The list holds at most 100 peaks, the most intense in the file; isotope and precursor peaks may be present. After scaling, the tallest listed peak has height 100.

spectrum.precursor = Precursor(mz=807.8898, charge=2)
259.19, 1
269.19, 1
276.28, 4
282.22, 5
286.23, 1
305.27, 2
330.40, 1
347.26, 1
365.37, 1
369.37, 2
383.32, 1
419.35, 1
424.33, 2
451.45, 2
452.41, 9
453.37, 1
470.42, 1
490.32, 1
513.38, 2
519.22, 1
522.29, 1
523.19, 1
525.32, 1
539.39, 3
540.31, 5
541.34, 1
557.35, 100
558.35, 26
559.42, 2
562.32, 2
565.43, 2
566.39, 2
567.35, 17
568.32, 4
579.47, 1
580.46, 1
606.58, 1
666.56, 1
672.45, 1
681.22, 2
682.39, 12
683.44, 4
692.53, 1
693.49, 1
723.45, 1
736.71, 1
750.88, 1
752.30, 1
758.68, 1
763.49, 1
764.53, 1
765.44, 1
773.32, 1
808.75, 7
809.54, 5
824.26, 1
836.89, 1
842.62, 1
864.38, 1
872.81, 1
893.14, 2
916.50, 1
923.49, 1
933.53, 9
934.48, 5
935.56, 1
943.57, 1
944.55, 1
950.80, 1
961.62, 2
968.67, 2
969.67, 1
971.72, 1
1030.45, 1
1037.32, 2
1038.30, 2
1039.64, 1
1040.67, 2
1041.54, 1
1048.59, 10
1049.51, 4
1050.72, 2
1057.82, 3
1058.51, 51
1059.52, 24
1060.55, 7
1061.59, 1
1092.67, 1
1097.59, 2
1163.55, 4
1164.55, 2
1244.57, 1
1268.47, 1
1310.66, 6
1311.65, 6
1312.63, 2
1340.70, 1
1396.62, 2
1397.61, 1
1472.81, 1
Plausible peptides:
1. (+304.21)-FDDC(+57.02)TDPLATR, 99%
Mods: an iTRAQ 8-plex tag on the N-terminus and carbamidomethylation on C4
Error: -0.7 ppm
Matched intensity: 69%
Bond coverage: 5 of 10
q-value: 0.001
Order not fixed by the main ion series: C4-D6, P7-A9, T10-R11
Peak annotations: 276.28 -> y2 +TR, 557.35 -> y5 +PLA, 933.53 -> y8 +C(+57.02)TD, 1048.59 -> y9 +D, 1163.55 -> y10 +D, 452.41 -> b1 +(+304.21)-F, 567.35 -> b2 +D, 682.39 -> b3 +D, 1058.51 -> b6 +C(+57.02)TD, 540.31 -> y5-NH3, 424.33 -> a1, 453.37 -> b1 13C, 541.34 -> y5-NH3 13C, 558.35 -> y5 13C, 568.32 -> b2 13C, 683.44 -> b3 13C, 934.48 -> y8 13C, 1049.51 -> y9 13C, 1059.52 -> b6 13C, 1164.55 -> y10 13C

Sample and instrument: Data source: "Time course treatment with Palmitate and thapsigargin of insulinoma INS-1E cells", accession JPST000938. This one is from Rattus rattus. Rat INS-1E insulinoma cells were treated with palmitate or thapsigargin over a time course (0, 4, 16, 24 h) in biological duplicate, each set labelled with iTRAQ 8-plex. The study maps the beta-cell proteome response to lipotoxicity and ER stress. Recorded for this sample: material: INS-1E insulinoma cells; strain: INS-1E. Protein cleavage by trypsin. Setup: LTQ Orbitrap Velos, CID. The fragment scans are low resolution (about ±0.5 m/z).